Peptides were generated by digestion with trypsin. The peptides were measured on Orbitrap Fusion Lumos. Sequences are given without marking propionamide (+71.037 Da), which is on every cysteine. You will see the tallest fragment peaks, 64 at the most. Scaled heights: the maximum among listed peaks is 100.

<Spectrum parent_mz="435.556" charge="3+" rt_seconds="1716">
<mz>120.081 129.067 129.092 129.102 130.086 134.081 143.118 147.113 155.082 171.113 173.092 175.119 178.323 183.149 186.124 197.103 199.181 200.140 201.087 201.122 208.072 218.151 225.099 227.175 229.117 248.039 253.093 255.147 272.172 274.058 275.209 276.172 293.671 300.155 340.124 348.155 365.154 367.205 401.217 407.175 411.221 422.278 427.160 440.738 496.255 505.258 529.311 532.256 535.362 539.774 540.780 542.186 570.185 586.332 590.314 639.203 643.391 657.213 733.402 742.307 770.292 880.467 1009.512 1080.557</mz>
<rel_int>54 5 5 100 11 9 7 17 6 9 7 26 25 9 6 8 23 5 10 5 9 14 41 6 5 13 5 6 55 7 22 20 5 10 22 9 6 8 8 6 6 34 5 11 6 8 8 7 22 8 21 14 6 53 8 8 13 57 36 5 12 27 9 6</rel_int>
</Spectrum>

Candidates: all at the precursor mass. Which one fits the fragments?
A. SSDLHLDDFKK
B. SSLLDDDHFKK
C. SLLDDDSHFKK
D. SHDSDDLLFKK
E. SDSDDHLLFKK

D: SHDSDDLLFKK. Matched b and y ions stand at 3 for A, 3 for B, 4 for C, 12 for D and 6 for E.

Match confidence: very strong, 99%
Peak assignments: 147.113 -> y1, 275.209 -> y2, 422.278 -> y3, 535.362 -> y4, 1080.557 -> y9, 540.780 -> y9^2, 225.099 -> b2, 340.124 -> b3, 427.160 -> b4, 542.186 -> b5, 657.213 -> b6, 770.292 -> b7, 129.102 -> y1-H2O, 130.086 -> y1-NH3, 639.203 -> b6-H2O, 197.103 -> a2, 742.307 -> a7, 120.081 -> F immonium